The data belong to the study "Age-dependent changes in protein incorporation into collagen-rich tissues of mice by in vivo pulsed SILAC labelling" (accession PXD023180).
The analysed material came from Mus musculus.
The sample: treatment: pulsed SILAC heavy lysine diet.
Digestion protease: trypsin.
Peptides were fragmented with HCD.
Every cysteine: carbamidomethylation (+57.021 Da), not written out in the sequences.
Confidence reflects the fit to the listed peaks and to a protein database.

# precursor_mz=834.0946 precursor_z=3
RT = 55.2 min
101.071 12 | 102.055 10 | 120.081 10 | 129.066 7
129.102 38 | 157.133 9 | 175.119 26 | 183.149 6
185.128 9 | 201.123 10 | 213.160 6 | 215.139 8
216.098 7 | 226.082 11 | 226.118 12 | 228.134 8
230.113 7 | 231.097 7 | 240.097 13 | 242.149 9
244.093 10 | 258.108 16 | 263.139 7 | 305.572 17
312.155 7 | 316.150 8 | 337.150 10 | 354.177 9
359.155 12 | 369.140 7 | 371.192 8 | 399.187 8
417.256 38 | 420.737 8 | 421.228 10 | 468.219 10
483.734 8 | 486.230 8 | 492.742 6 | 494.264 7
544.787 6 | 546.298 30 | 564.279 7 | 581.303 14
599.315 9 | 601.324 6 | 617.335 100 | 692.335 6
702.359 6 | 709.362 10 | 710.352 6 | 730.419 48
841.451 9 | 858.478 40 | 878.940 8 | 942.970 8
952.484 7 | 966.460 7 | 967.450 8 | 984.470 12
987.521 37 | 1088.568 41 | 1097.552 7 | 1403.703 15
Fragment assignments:
- y1 +R, 175.12
- y4 +GGK, 417.26
- y5 +E, 546.30
- y6 +A, 617.34
- y7 +I, 730.42
- y8 +Q, 858.48
- y9 +E, 987.52
- y9++, 494.26
- y10 +T, 1088.57
- y10++, 544.79
- y11++ +L, 601.32
- y13 +SD, 1403.70
- y13++, 702.36
- b2 +EN, 244.09
- b4 +KN, 486.23
- b5 +L, 599.32
- b8 +QQE, 984.47
- b8++, 492.74
- b9 +I, 1097.55
- y8-NH3, 841.45
- y8-H2O++, 420.74
- y8-NH3++, 421.23
- y16-NH3++, 878.94
- y17-NH3++, 942.97
- b2-H2O, 226.08
- b3-H2O, 354.18
- b4-H2O, 468.22
- b5-H2O, 581.30
- b6-H2O, 709.36
- b6-NH3, 710.35
- b8-H2O, 966.46
- b8-NH3, 967.45
- b8-H2O++, 483.73
- a1, 102.06
- a2, 216.10
- int. IA-CO, 157.13
- int. IA, 185.13
- int. IS, 201.12
- int. LT, 215.14
- int. NL, 228.13
- int. QE-CO, 230.11
- int. TE, 231.10
- int. QE-H2O, 240.10
- int. LQ, 242.15
- int. QE, 258.11
- int. ISD, 316.15
- int. TEQ, 359.16
- int. QEI, 371.19
- Imm-Q, 101.07
Suggested sequence: ENKNLQQEISDLTEQIAEGGKR - 99%
Modifications: none | Share of listed intensity explained: 82% | Backbone bonds with an ion: 14 of 21 | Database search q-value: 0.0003 | Measured neutral mass: 2499.262 Da | Stretches of unproven order: E1-N2, K3-N4, Q6-E8, S10-D11, G19-K21